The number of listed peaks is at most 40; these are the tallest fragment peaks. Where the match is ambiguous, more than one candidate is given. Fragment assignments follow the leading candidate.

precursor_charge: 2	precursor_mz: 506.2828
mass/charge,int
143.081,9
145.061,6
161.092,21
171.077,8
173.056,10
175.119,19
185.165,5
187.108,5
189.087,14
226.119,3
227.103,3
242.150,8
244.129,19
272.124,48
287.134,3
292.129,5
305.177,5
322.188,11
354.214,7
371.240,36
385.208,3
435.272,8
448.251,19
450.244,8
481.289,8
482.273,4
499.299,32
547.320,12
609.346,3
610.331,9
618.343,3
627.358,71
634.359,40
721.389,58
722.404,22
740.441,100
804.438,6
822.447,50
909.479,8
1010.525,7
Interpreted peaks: 175.119 (y1) | 371.240 (y3) | 499.299 (y4) | 627.358 (y5) | 740.441 (y6) | 173.056 (b2) | 272.124 (b3) | 385.208 (b4) | 354.214 (y3-NH3) | 481.289 (y4-H2O) | 482.273 (y4-NH3) | 610.331 (y5-NH3) | 145.061 (a2) | 244.129 (a3) | 226.119 (QP internal) | 242.150 (LQ internal)
Match: DGVLQQPVR
Confidence: 99%
Modified residues: none
Elemental formula: C43H74N14O14
Monoisotopic mass: 1010.5509 Da
Precursor mass error: +0.2 ppm
Explained intensity: 54%
Protein match: Elongator complex protein 2 (Elp2, Q91WG4)
Precursor neutral mass: 1010.551 Da
Order not shown by the fragments: D1-G2, P7-V8

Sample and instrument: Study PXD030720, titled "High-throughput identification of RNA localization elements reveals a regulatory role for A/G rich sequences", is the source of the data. Material from Mus musculus was analysed. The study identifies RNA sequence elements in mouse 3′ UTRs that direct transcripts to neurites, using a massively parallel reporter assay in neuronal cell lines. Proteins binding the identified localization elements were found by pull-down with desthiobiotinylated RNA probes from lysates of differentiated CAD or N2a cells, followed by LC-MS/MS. Experimental condition: material: RNA pull-down eluate from differentiated neuronal cell lysate; extract: desthiobiotinylated RNA affinity purification. The digest was prepared with trypsin. The measurements were made on Q Exactive HF. The software merged each recognised isotope cluster into one peak at charge 1.